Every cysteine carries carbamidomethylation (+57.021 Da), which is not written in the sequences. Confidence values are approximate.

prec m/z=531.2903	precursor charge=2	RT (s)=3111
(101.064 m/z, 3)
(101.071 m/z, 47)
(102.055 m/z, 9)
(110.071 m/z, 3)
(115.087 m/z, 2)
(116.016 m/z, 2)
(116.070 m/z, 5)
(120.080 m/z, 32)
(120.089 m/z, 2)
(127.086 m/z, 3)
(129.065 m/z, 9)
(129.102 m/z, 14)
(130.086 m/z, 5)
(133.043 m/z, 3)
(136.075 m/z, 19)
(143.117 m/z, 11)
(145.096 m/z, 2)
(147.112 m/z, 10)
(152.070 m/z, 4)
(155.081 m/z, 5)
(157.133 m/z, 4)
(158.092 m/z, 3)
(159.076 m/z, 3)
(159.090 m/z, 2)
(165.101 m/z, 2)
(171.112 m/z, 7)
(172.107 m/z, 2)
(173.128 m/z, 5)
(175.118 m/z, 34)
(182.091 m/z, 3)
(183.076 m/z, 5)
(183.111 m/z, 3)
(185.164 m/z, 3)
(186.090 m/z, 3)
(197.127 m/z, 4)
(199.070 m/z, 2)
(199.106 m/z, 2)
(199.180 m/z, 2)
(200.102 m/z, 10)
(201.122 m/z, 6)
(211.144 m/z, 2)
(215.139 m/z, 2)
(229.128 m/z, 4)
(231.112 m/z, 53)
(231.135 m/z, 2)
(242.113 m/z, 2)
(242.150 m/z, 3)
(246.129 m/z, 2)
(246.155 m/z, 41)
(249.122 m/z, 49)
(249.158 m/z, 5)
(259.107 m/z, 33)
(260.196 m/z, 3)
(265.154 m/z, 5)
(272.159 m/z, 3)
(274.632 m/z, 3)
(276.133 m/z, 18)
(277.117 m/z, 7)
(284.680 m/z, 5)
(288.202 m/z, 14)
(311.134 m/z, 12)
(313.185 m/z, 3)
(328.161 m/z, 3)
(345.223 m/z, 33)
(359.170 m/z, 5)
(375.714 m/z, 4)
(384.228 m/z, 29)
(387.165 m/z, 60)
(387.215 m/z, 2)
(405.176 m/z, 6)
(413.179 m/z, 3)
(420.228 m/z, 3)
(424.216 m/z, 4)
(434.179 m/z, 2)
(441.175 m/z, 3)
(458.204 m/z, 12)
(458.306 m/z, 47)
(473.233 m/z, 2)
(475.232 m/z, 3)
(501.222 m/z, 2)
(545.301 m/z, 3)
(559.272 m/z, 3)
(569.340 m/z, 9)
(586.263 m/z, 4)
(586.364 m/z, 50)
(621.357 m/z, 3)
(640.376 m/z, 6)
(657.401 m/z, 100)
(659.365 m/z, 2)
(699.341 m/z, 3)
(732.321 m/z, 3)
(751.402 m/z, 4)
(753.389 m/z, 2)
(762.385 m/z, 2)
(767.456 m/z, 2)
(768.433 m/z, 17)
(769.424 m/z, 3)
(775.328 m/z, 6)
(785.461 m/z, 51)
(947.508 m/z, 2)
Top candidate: EFQAQLVAR
Estimated confidence: high
Mods: none
Calculated monoisotopic mass: 1060.5665 Da
Mass error: -0.5 ppm
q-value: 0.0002
Source protein: 5-amino-6-(5-phosphoribosylamino)uracil reductase (AXG93_1774s1330, A0A176W314)
Position in protein: 280-288
Organism: Marchantia polymorpha
Measured neutral mass: 1060.566 Da
Residues the ladder does not order: E1-F2
Fragment assignments:
657.40 y(6)
387.17 b(3)-H2O
785.46 y(7)
586.36 y(5)
249.12 a(2)
101.07 immonium Q
458.31 y(4)
246.16 y(2)
175.12 y(1)
345.22 y(3)
259.11 b(2)-H2O
120.08 immonium F
276.13 int(FQ)
768.43 y(7)-NH3
458.20 b(4)-H2O
143.12 int(VA-CO)
200.10 int(QA)
569.34 y(5)-NH3
102.06 a(1)
171.11 int(VA)
277.12 b(2)
640.38 y(6)-NH3
405.18 b(3)
229.13 y(2)-NH3
586.26 b(5)-H2O
699.34 b(6)-H2O
313.19 int(AQL)
158.09 y(1)-NH3
242.15 int(QL)
328.16 int(QAQ)
172.11 int(QA-CO)

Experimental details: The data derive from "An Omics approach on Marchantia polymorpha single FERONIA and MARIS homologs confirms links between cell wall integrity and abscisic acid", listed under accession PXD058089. The sample was taken from Marchantia polymorpha. Sample details: run type: fraction series; material: thallus with rhizoids; pooled conditions: Tak-1, Tak-2, Mpfer-1, Mpmri-1; extract: strong cation exchange fractionation; fraction: SCX fraction 7. Digested with trypsin. Note that the data were acquired on Q Exactive Plus with HCD fragmentation.